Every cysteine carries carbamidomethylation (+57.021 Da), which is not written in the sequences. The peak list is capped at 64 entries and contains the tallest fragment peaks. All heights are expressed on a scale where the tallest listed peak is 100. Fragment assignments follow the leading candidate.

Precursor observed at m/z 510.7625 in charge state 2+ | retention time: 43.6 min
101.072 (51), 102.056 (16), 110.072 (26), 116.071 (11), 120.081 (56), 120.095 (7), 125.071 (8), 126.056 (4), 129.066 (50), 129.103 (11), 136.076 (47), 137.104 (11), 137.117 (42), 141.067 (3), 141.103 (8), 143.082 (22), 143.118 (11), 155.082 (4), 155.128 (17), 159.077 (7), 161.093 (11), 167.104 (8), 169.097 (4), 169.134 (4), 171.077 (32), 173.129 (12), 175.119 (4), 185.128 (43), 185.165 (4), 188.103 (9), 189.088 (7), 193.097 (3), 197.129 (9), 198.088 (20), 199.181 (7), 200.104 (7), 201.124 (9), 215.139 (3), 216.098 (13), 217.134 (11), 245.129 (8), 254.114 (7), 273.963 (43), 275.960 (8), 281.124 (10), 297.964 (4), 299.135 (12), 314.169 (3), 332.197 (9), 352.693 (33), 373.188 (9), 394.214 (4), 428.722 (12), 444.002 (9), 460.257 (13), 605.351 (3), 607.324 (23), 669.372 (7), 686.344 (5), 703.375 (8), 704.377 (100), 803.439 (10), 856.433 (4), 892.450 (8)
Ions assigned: y1 +R[Label:13C(6)15N(4)] 185.128, y2 +F 332.197, y3 +Q 460.257, y4 +F 607.324, y5 +P 704.377, y5^2+ 352.693, y7 +ST 892.450, b2 +GA 129.066, b3 +S 216.098, y6-18^2+ 394.214, b3-18 198.088, b4-18 299.135, a2 101.072, a3 188.103, int AS-18 141.067, int AS 159.077, int ST-28 161.093, int ST-18 171.077, int ST 189.088, int PF-28 217.134, int PF 245.129, int PFQ 373.188, immonium F 120.081
Possible sequences: {"GASTPFQFR[Label:13C(6)15N(4)]": 0.99}
Cleavages seen: 7 of 8
Source protein: Tax1-binding protein 1 (TAX1BP1, Q86VP1)
Precursor neutral mass: 1019.510 Da
Stretches of unproven order: G1-A2

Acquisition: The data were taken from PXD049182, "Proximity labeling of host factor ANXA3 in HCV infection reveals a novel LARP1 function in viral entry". The sample: organism: Homo sapiens; hepatitis C virus; strain: Huh7.5; material: cell lysate streptavidin pull-down; extract: biotinylated proteins, streptavidin enrichment, in-gel trypsin digest. Enzyme: trypsin. Which instrument and fragmentation? Q Exactive and HCD.